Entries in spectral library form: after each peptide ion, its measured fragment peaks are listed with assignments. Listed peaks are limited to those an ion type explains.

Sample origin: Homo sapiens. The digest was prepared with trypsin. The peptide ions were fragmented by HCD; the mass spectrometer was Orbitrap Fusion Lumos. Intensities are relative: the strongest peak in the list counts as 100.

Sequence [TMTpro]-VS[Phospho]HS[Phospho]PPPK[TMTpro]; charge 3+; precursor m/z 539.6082
(167.1174) 4 [int. PP-CO]
(195.1121) 5 [int. PP]
(274.6894) 19 [y2²⁺]
(305.2137) 5 [whole tag]
(305.6846) 10 [b3-H3PO4²⁺]
(323.2159) 85 [y3²⁺]
(371.7424) 53 [y4²⁺]
(376.2874) 4 [a1]
(389.1841) 25 [b4-H3PO4²⁺]
(404.2825) 12 [b1]
(406.2531) 4 [y5-H3PO4²⁺]
(437.7101) 7 [b5-H3PO4²⁺]
(451.3198) 26 [y1]
(473.3039) 12 [b2-H3PO4]
(474.7820) 3 [y6-H3PO4²⁺]
(506.9482) 13 [prec-H3PO4³⁺]
(548.3723) 100 [y2]
(610.3629) 11 [b3-H3PO4]
(645.4250) 76 [y3]
(742.4774) 20 [y4]
(777.3607) 17 [b4-H3PO4]
P(correct): 0.99